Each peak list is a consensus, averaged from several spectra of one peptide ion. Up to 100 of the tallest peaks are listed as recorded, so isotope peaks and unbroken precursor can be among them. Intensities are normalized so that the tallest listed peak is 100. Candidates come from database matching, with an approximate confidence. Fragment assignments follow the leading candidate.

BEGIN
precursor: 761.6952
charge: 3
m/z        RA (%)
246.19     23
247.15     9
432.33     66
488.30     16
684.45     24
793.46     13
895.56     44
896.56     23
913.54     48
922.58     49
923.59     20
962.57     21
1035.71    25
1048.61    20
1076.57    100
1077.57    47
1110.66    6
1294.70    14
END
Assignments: y2 at 246.19; y3 at 432.33; b6 at 684.45; b8-18 at 895.56; b8-18 13C at 896.56; b8 at 913.54; a9 at 1048.61; y9 or b9 at 1076.57; a11 at 1294.70
Ranked matches:
1. RPIDTTQTYMDDSLVDWAR (0.90)
Elemental formula: C98H151N27O34S

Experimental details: Sample organism: Zea mays. Ion dissociation was performed by HCD. Fragment m/z values are accurate only to about 0.5.